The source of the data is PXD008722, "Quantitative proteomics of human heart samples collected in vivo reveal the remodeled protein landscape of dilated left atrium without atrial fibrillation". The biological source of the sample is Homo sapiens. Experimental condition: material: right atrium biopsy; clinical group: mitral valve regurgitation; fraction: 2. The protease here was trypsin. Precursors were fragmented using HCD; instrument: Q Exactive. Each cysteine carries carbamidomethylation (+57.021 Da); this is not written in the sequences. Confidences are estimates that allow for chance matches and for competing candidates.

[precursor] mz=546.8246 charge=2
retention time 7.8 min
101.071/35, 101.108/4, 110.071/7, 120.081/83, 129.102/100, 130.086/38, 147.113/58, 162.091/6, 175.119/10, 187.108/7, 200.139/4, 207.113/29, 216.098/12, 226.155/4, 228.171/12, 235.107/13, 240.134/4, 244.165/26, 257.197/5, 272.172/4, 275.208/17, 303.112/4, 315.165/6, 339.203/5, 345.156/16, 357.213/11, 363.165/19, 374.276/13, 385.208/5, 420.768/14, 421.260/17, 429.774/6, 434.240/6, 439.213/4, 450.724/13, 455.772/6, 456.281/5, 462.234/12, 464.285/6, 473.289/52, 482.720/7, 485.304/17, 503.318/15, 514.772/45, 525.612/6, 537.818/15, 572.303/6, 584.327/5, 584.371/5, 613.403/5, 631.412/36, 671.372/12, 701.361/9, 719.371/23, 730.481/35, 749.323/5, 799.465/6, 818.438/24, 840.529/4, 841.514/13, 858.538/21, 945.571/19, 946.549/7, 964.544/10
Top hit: FSQVKEVKK (0.99)
Modifications: none | Molecular formula: C50H85N13O14 | Mass error: +0.7 ppm | Matched intensity: 79% | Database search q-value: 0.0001 | Source protein: Glutathione reductase, mitochondrial (GSR, P00390) | Position in protein: 292-300
What each peak is:
y(1) 147.113
y(2) 275.208
y(3) 374.276
y(4) 503.318
y(5) 631.412
y(6) 730.481
y(7) 858.538
y(7)^2 429.774
y(8) 945.571
y(8)^2 473.289
b(2) 235.107
b(3) 363.165
b(4) 462.234
b(6) 719.371
b(7) 818.438
y(1)-H2O 129.102
y(1)-NH3 130.086
y(2)-H2O 257.197
y(4)-H2O 485.304
y(5)-H2O 613.403
y(7)-H2O 840.529
y(7)-NH3 841.514
y(7)-H2O^2 420.768
y(7)-NH3^2 421.260
y(8)-H2O^2 464.285
b(3)-H2O 345.156
b(6)-H2O 701.361
a(2) 207.113
a(4) 434.240
p-H2O^2 537.818
internal-SQ 216.098
internal-VK 228.171
internal-SQV 315.165
internal-VKE-H2O 339.203
internal-VKE 357.213
internal-VKEV 456.281
immonium Q 101.071
immonium K 101.108
immonium F 120.081